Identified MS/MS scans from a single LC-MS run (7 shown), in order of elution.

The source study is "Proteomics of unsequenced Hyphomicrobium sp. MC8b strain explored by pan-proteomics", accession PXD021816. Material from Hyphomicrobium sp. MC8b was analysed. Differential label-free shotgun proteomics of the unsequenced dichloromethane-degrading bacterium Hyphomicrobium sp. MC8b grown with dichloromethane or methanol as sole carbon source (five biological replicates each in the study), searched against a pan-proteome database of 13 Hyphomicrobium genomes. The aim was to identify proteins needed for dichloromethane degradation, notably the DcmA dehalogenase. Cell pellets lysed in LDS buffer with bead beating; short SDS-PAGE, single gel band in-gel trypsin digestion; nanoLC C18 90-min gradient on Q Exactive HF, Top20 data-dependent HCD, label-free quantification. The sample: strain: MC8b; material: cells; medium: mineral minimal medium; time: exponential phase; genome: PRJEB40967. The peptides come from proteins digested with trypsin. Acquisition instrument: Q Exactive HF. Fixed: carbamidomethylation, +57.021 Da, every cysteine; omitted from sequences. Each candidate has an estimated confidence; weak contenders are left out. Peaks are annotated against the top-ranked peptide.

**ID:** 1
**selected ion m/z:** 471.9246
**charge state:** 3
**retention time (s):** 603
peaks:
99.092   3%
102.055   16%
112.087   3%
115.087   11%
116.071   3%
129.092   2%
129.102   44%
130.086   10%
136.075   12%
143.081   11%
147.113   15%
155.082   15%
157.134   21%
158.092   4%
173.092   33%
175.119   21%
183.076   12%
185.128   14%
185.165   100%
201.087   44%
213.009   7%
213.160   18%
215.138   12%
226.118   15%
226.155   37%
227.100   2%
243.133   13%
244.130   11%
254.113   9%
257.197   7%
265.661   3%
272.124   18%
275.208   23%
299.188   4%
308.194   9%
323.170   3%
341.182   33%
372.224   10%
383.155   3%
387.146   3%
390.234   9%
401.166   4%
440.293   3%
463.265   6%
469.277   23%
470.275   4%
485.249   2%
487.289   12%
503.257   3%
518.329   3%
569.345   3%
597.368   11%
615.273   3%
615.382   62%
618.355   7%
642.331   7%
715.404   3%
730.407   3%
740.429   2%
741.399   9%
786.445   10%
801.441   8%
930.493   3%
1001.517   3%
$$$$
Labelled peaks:
* 102.06 = imm. E
* 129.10 = y1-18
* 130.09 = y1-17
* 147.11 = y1
* 185.17 = a2
* 213.16 = b2
* 254.11 = EAA-18 internal
* 257.20 = y2-18
* 272.12 = EAA internal
* 275.21 = y2
* 299.19 = y5-18^2+
* 308.19 = y5^2+
* 341.18 = DPK internal
* 372.22 = y3-18
* 390.23 = y3
* 401.17 = EAAE internal
* 469.28 = PKDK internal
* 518.33 = y4
* 597.37 = y5-18
* 615.38 = y5
* 730.41 = y6
* 801.44 = y7
* 930.49 = y8
* 1001.52 = y9
Interpretation: VIEAAEADPKDKK
Assignment confidence: 99%
Modified residues: none | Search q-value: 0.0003 | From protein: Large ribosomal subunit protein bL19 (rplS, N0BC26)

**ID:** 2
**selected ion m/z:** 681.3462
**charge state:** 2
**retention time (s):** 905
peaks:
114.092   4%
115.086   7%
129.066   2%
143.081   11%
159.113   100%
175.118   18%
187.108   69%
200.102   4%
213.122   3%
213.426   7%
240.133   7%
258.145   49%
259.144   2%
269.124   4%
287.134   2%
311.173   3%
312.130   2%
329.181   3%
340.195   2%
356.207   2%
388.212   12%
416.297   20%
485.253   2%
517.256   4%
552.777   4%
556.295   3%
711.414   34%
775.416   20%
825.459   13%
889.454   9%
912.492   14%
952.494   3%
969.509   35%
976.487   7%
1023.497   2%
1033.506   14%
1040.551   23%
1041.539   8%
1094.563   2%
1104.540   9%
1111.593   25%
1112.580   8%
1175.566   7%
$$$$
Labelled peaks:
* 115.09 = AA-28 internal
* 129.07 = AG internal
* 143.08 = AA internal
* 159.11 = a2
* 175.12 = y1
* 187.11 = b2
* 200.10 = AAG internal
* 240.13 = b3-18
* 258.15 = b3
* 287.13 = AAGS internal
* 311.17 = b4-18
* 329.18 = b4
* 356.21 = y6-64^2+
* 388.21 = y6^2+
* 416.30 = y3
* 517.26 = y9^2+
* 552.78 = y10^2+
* 711.41 = y6-64
* 775.42 = y6
* 825.46 = y7-64
* 889.45 = y7
* 912.49 = y8-64
* 969.51 = y9-64
* 976.49 = y8
* 1033.51 = y9
* 1040.55 = y10-64
* 1104.54 = y10
Interpretation: SVAAGSNPM[Oxidation]DLKR
Assignment confidence: 99%
Modified residues: oxidation on M9 | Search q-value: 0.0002 | From protein: Chaperonin GroEL (groEL, N0B5V0)

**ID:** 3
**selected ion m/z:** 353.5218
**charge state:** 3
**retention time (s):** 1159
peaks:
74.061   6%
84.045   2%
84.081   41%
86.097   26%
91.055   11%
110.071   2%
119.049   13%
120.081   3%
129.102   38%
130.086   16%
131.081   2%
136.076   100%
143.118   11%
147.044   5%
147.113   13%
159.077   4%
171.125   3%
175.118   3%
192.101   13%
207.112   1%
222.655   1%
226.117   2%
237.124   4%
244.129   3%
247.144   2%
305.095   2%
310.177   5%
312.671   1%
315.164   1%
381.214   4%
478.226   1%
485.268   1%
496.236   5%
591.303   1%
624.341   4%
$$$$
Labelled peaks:
* 74.06 = y1^2+
* 84.08 = imm. K-17
* 86.10 = imm. L/I
* 129.10 = y1-18
* 130.09 = y1-17
* 131.08 = TG-28 internal
* 136.08 = imm. Y
* 147.11 = y1
* 159.08 = TG internal
* 237.12 = a2
* 244.13 = KD internal
* 310.18 = y2
* 312.67 = y5^2+
* 315.16 = KDA internal
* 381.21 = y3
* 478.23 = y4-18
* 496.24 = y4
* 624.34 = y5
Interpretation: YTGLKDAYK
Assignment confidence: 99%
Modified residues: none | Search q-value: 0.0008

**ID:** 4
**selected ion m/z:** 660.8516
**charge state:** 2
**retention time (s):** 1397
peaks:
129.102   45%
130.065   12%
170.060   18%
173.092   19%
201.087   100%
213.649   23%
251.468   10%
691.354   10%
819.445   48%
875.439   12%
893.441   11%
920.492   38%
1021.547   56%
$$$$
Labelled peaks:
* 129.10 = y1-18
* 173.09 = a2
* 201.09 = b2
* 819.45 = y8
* 920.49 = y9
* 1021.55 = y10
Interpretation: AEVTTGGMLASRK
Assignment confidence: 90%
Modified residues: none | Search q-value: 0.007 | From protein: Pyruvate kinase (HYPDE_36823, N0BF41)

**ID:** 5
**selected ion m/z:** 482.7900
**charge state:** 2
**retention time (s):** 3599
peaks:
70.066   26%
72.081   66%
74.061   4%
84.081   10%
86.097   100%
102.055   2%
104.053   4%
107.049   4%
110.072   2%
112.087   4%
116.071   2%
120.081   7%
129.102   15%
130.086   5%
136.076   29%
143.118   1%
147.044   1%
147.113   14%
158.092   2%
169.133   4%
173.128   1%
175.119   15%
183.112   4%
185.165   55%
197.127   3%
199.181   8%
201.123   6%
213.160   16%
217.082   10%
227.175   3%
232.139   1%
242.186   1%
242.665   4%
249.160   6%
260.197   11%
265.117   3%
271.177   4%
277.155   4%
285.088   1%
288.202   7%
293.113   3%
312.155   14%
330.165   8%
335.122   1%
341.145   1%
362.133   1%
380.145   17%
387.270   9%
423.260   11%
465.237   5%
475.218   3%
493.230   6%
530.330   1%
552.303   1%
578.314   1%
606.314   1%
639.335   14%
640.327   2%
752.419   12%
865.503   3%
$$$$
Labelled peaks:
* 72.08 = imm. V
* 84.08 = imm. K-17
* 86.10 = imm. L/I
* 102.06 = imm. E
* 129.10 = y1-18
* 130.09 = y1-17
* 136.08 = imm. Y
* 147.11 = y1
* 173.13 = LS-28 internal
* 183.11 = LS-18 internal
* 185.17 = a2
* 199.18 = LL-28 internal
* 201.12 = LS internal
* 213.16 = b2
* 217.08 = SE internal
* 227.18 = LL internal
* 242.19 = y2-18
* 249.16 = YL-28 internal
* 260.20 = y2
* 265.12 = EY-28 internal
* 277.16 = YL internal
* 293.11 = EY internal
* 312.16 = LSE-18 internal
* 330.17 = LSE internal
* 362.13 = SEY-18 internal
* 380.15 = SEY internal
* 423.26 = y3
* 493.23 = LSEY internal
* 552.30 = y4
* 639.34 = y5
* 752.42 = y6
* 865.50 = y7
Interpretation: VLLSEYLK
Assignment confidence: 99%
Modified residues: none | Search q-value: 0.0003 | From protein: Uncharacterized SAM-binding protein YcdF, DUF218 family (SAMN04488557_2748, A0A1I7NQ18)

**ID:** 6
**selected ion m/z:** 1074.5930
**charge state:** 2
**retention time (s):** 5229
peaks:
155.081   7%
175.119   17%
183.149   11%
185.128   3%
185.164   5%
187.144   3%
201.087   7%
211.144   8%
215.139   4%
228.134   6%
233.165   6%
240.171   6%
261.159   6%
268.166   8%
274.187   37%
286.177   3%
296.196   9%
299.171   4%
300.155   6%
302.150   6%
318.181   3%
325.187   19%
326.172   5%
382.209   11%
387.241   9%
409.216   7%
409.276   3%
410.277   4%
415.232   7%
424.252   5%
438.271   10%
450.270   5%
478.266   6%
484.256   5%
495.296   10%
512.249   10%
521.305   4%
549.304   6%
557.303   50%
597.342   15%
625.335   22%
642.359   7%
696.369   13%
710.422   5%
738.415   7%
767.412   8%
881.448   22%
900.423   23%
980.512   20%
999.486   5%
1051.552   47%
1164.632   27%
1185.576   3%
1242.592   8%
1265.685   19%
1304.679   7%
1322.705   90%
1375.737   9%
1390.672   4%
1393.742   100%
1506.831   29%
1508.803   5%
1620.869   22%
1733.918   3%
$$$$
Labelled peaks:
* 155.08 = GP internal
* 175.12 = y1
* 183.15 = PL-28 internal
* 185.13 = LA internal
* 187.14 = TI-28 internal
* 211.14 = PL internal
* 215.14 = TI internal
* 228.13 = LN internal
* 233.17 = a2
* 261.16 = b2
* 268.17 = GPL internal
* 286.18 = TIA internal
* 299.17 = NLA internal
* 302.15 = FGP internal
* 318.18 = b3
* 325.19 = PLN internal
* 382.21 = GPLN internal
* 387.24 = a4
* 409.22 = y3
* 415.23 = b4
* 438.27 = PLNL internal
* 625.34 = b6-17
* 642.36 = b6
* 696.37 = y6
* 738.42 = b7-17
* 767.41 = y7
* 881.45 = y8
* 980.51 = y9
* 1051.55 = y10
* 1164.63 = y11
* 1265.69 = y12
* 1322.71 = y13
* 1375.74 = y14-18
* 1393.74 = y14
* 1506.83 = y15
* 1620.87 = y16
Interpretation: IFGPLNLAGTIAVNASSLYAR
Assignment confidence: 99%
Modified residues: none | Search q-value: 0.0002 | From protein: NAD(P) transhydrogenase subunit alpha part 1 (SAMN04488557_0613, A0A1I7MWR2)

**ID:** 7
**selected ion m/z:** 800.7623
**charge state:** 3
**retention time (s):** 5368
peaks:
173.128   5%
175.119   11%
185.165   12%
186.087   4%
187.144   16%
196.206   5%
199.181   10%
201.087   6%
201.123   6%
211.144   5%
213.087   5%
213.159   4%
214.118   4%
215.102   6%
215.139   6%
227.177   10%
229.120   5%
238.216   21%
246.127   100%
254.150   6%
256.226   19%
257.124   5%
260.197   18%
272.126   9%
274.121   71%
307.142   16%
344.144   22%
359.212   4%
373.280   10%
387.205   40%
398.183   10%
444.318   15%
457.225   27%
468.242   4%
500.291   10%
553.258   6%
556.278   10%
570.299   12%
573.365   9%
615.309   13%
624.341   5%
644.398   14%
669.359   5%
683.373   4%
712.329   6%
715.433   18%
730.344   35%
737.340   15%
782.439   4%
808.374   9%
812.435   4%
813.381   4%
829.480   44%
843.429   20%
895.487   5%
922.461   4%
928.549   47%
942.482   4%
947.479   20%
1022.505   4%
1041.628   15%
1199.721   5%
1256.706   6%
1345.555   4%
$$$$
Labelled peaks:
* 185.17 = IV-28 internal
* 186.09 = NA internal
* 187.14 = y3^2+
* 199.18 = IL-28 internal
* 201.09 = AE internal
* 201.12 = ID-28 internal
* 213.16 = IV internal
* 214.12 = VN internal
* 215.10 = VD internal
* 215.14 = TL internal
* 227.18 = IL internal
* 229.12 = ID internal
* 246.13 = a2
* 257.12 = NAA internal
* 260.20 = y2
* 272.13 = AAE internal
* 274.12 = b2
* 344.14 = IDD internal
* 359.21 = a3
* 373.28 = y3
* 387.21 = b3
* 444.32 = y4
* 500.29 = b4
* 573.37 = y5
* 615.31 = b5
* 644.40 = y6
* 712.33 = b6-18
* 715.43 = y7
* 730.34 = b6
* 829.48 = y8
* 843.43 = b7
* 928.55 = y9
* 942.48 = b8
* 1041.63 = y10
* 1256.71 = y13
Interpretation: CILIDDIVDSGGTLVNAAEALLK
Assignment confidence: 99%
Modified residues: only the fixed ones | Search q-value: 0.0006 | From protein: Ribose-phosphate pyrophosphokinase (prs, N0BFL2)